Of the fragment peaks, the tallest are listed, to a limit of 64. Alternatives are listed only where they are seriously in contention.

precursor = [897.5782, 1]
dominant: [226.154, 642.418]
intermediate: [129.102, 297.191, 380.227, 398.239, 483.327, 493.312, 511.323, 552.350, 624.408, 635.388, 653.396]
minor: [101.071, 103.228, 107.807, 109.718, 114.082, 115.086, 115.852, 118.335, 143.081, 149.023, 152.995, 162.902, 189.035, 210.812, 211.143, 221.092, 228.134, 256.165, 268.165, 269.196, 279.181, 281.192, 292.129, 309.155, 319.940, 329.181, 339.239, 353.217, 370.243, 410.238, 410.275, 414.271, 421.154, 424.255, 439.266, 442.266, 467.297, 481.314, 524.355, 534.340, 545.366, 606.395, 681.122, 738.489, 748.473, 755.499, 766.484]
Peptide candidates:
1. AALPKATIL | 99%
Modifications: none
Theoretical neutral mass: 896.5695 Da
Share of listed intensity explained: 57%
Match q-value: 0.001
Taxon: Homo sapiens
Assigned peaks: y5+ 545.366, y6+ 642.418, y7+ 755.499, b2+ 143.081, b3+ 256.165, b4+ 353.217, b5+ 481.314, b6+ 552.350, b7+ 653.396, b8+ 766.484, y6-H2O+ 624.408, b6-H2O+ 534.340, b7-H2O+ 635.388, b8-H2O+ 748.473, a2+ 115.086, a6+ 524.355, a8+ 738.489, internal PKA 297.191, internal LPK 339.239, internal PKAT 398.239, internal ALPK 410.275, internal KATI 414.271, internal PKATI 511.323

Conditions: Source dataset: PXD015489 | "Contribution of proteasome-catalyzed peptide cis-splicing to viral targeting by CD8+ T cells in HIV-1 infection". Origin (species): Homo sapiens. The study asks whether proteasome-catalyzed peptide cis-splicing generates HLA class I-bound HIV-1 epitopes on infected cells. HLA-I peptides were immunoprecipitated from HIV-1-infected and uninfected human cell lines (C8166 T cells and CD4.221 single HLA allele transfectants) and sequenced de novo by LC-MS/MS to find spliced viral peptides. Sample details: strain: CD4.221 HLA-C*03:03 transfectant; material: B cell line cells; treatment: HIV-1 NL4-3 infection; extract: HLA class I-bound peptides (W6/32 immunoprecipitation). Was there a digestion step? No, the peptides were measured without protease treatment. MS used: Orbitrap Fusion Lumos.